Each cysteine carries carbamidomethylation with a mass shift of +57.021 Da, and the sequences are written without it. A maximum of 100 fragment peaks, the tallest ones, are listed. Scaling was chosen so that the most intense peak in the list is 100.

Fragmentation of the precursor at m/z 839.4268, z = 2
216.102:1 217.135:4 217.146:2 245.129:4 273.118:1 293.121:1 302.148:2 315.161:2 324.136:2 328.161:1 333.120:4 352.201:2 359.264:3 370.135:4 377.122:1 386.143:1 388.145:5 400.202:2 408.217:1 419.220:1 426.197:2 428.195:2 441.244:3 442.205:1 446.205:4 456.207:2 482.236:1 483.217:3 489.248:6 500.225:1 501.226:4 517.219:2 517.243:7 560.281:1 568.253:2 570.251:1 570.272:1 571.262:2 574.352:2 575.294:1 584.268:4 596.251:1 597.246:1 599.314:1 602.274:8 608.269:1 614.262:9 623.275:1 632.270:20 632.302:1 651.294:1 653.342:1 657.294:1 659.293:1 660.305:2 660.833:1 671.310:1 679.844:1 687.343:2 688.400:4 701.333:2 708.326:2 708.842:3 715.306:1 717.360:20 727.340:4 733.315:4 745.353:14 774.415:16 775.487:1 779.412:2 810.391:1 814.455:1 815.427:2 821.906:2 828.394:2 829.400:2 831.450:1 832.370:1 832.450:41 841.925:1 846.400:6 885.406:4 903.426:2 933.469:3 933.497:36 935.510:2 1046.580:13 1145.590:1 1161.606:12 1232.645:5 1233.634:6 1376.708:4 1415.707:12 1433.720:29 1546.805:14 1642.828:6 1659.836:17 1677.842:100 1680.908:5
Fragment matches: [(359.26, "y3+"), (574.35, "y5+"), (688.40, "y6+"), (832.45, "y8+"), (933.50, "y9+"), (1046.58, "y10+"), (1161.61, "y11+"), (1232.65, "y12+"), (1376.71, "y14+"), (1433.72, "y15+"), (717.36, "y15++"), (1546.81, "y16+"), (245.13, "b2+"), (446.21, "b5+"), (517.24, "b6+"), (632.27, "b7+"), (745.35, "b8+"), (846.40, "b9+"), (903.43, "b10+"), (815.43, "y8-NH3+"), (408.22, "y8-NH3++"), (679.84, "y14-H2O++"), (1415.71, "y15-H2O+"), (428.20, "b5-H2O+"), (614.26, "b7-H2O+"), (727.34, "b8-H2O+"), (828.39, "b9-H2O+"), (885.41, "b10-H2O+"), (217.14, "a2+"), (489.25, "a6+"), (1677.84, "prec+"), (273.12, "internal GGSA")]
Proposed peptides:
- MIGGSADLTGSNNTLVK	confident, 99%
PTMs: none
Calculated monoisotopic mass: 1676.8403 Da
Precursor mass error: -0.8 ppm
Share of listed intensity explained: 70%
Bonds covered: 12 of 16
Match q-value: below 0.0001
Species: Caulobacter vibrioides
Observed mass: 1676.839 Da
Termini: one end was not made by the enzyme
Order not fixed by the main ion series: G4-S5, N13-T14, L15-K17

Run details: organism=Caulobacter vibrioides NA1000. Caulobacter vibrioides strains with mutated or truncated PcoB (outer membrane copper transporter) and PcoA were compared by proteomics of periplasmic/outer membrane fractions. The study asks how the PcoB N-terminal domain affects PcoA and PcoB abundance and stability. Sample conditions: strain: NA1000; medium: PYE. The peptides result from digestion with trypsin. Acquisition was done on timsTOF Pro.